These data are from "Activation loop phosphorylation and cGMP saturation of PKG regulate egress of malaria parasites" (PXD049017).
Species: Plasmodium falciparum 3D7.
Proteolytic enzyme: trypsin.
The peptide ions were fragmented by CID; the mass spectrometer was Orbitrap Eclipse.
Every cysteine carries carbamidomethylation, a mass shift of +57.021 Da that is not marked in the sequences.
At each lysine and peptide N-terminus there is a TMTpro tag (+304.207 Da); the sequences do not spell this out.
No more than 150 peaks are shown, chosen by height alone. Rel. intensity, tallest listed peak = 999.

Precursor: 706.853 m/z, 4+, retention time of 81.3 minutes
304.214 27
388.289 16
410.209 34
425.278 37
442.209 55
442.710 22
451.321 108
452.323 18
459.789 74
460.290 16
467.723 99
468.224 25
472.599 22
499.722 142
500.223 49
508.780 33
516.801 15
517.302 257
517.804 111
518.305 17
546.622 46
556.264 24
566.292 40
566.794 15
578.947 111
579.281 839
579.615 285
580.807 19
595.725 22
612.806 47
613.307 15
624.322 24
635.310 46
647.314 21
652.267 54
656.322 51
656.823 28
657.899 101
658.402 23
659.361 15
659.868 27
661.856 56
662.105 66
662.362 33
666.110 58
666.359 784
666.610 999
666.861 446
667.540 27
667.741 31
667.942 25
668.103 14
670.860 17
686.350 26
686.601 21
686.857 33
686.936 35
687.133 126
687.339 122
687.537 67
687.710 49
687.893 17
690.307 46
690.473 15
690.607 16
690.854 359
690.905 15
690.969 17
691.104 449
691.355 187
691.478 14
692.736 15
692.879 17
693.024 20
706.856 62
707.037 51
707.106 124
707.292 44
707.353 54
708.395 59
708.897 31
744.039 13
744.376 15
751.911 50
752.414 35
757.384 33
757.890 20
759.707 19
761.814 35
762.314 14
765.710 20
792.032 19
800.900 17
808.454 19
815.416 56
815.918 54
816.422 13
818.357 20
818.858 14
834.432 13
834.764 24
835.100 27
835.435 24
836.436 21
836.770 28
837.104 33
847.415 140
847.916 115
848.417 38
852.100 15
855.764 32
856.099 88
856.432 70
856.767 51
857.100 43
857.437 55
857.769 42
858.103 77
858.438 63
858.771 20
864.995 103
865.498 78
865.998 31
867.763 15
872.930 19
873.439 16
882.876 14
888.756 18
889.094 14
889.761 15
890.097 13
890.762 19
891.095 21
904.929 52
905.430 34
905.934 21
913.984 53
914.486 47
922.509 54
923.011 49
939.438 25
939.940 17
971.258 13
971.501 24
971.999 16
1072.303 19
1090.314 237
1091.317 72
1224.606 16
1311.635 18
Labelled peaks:
451.321: y(1)
304.214: y(2) 2+
425.278: y(4) 2+
508.780: y(5) 2+
566.292: y(6) 2+
757.384: y(10) 2+
800.900: y(11) 2+
913.984: y(13) 2+
971.501: y(14) 2+
442.209: b(4) 2+
499.722: b(5) 2+
556.264: b(6) 2+
1224.606: b(7)
612.806: b(7) 2+
1311.635: b(8)
656.322: b(8) 2+
847.415: b(12) 2+
904.929: b(13) 2+
792.032: b(17) 3+
459.789: y(5)-H3PO4 2+
517.302: y(6)-H3PO4 2+
659.868: y(9)-H3PO4 2+
751.911: y(11)-H3PO4 2+
808.454: y(12)-H3PO4 2+
864.995: y(13)-H3PO4 2+
922.509: y(14)-H3PO4 2+
647.314: b(8)-H2O 2+
939.438: b(14)-H3PO4 2+
690.854: prec-CH4SO 4+
706.856: prec 4+
442.710: b(4) 2+ isotope
452.323: y(1) isotope
460.290: y(5)-H3PO4 2+ isotope
500.223: b(5) 2+ isotope
517.804: y(6)-H3PO4 2+ isotope
518.305: y(6)-H3PO4 2+ 2nd isotope
566.794: y(6) 2+ isotope
613.307: b(7) 2+ isotope
656.823: b(8) 2+ isotope
691.104: prec-CH4SO 4+ isotope
691.355: prec-CH4SO 4+ 2nd isotope
707.106: prec 4+ isotope
707.353: prec 4+ 2nd isotope
752.414: y(11)-H3PO4 2+ isotope
757.890: y(10) 2+ isotope
847.916: b(12) 2+ isotope
848.417: b(12) 2+ 2nd isotope
865.498: y(13)-H3PO4 2+ isotope
865.998: y(13)-H3PO4 2+ 2nd isotope
905.430: b(13) 2+ isotope
905.934: b(13) 2+ 2nd isotope
914.486: y(13) 2+ isotope
923.011: y(14)-H3PO4 2+ isotope
939.940: b(14)-H3PO4 2+ isotope
971.999: y(14) 2+ isotope
Best hit: RM(ox)CDDLLSPGIDDS(ph)IERK (99%)
Modified residues: oxidation on M2 and phosphorylation on S14; Calculated monoisotopic mass: 2823.3793 Da; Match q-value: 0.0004; Source protein: Uncharacterized protein (PF3D7_0825000, C0H4X7); Species: Plasmodium falciparum; Neutral mass: 2823.383 Da